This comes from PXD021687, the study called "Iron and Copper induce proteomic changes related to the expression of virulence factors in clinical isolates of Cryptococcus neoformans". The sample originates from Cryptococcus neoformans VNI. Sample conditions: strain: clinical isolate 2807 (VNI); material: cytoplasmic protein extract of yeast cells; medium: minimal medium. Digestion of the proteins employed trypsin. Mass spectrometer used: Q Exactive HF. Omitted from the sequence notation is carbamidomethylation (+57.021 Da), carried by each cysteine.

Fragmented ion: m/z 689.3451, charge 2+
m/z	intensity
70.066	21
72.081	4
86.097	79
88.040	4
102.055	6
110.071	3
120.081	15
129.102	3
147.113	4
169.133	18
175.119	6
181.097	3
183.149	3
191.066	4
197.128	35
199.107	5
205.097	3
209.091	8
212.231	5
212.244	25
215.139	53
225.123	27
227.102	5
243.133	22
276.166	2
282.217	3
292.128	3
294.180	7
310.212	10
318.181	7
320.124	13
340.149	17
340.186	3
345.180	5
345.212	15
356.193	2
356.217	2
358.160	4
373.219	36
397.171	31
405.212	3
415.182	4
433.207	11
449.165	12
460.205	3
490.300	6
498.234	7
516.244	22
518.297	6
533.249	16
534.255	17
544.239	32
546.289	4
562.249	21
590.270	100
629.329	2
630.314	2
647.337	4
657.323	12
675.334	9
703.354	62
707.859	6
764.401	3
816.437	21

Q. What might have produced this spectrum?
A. ELDGFILGCPTR (very strong)

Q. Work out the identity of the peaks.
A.
- Imm-P, 70.066
- Imm-L/I, 86.097
- Imm-D, 88.040
- a1, 102.055
- Imm-F, 120.081
- y1, 175.119
- int PT-H2O, 181.097
- int PT, 199.107
- int GF, 205.097
- a2, 215.139
- b2-H2O, 225.123
- b2, 243.133
- y2, 276.166
- int GFI, 318.181
- int DGF, 320.124
- b3-H2O, 340.149
- y3-NH3, 356.193
- b3, 358.160
- y3, 373.219
- b4-H2O, 397.171
- b4, 415.182
- int LDGF, 433.207
- y4, 533.249
- a5, 534.255
- b5-H2O, 544.239
- b5, 562.249
- y5, 590.270
- a6, 647.337
- b6-H2O, 657.323
- b6, 675.334
- y6, 703.354
- y7, 816.437

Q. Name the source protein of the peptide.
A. NAD(P)H:quinone oxidoreductase, type IV (CNAG_03948, J9VH22), residues 73 to 84.

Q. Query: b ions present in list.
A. b2, b3, b4, b5 and b6.

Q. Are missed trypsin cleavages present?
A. None.

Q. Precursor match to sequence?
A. Theoretical m/z 689.3452; mass error -0.1 ppm.